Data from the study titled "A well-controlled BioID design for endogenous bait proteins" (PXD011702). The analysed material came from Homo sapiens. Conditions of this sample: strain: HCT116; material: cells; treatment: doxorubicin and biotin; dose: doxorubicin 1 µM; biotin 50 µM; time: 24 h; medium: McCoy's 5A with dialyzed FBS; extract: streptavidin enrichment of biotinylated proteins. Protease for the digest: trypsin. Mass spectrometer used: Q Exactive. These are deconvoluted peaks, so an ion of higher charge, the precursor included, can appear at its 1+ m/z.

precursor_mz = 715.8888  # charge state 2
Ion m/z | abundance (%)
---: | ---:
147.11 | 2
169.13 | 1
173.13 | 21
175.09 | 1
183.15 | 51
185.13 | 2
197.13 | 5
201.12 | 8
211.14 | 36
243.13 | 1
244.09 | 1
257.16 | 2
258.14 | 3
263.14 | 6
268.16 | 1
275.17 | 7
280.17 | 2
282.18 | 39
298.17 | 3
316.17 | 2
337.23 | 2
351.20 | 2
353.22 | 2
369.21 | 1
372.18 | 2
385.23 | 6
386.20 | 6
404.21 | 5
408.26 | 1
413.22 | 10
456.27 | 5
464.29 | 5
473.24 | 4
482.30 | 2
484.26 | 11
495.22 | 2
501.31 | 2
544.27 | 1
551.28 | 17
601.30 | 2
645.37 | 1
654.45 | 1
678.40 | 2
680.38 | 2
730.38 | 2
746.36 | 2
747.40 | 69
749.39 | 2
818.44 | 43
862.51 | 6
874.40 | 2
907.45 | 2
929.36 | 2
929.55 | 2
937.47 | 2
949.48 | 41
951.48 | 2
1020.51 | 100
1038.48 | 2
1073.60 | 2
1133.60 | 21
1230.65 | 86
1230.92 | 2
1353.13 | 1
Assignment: SIPLAMAPVFEQK (confident)
Formula: C66H107N15O18S; Calculated monoisotopic mass: 1429.7639 Da; Matched intensity: 89%; Backbone bonds with an ion: 10 of 12; From protein: Coatomer subunit gamma-2 (COPG2, Q9UBF2); Neutral mass: 1429.763 Da; Order not shown by the fragments: S1-I2, P8-V9
Labelled peaks:
- y1, 147.11
- internal PV-CO, 169.13
- a2, 173.13
- internal IP-CO, 183.15
- internal LA, 185.13
- internal PV, 197.13
- b2, 201.12
- internal IP, 211.14
- y2-H2O, 257.16
- y2-NH3, 258.14
- internal APV, 268.16
- y2, 275.17
- b3-H2O, 280.17
- internal PLA, 282.18
- b3, 298.17
- internal LAM, 316.17
- y3-H2O, 386.20
- y3, 404.21
- internal PLAM, 413.22
- b5-H2O, 464.29
- internal PVFE, 473.24
- internal PLAMA, 484.26
- y4, 551.28
- internal PVFEQ, 601.30
- y6-NH3, 730.38
- y6, 747.40
- y7, 818.44
- y8, 949.48
- y9, 1020.51
- y10, 1133.60
- y11, 1230.65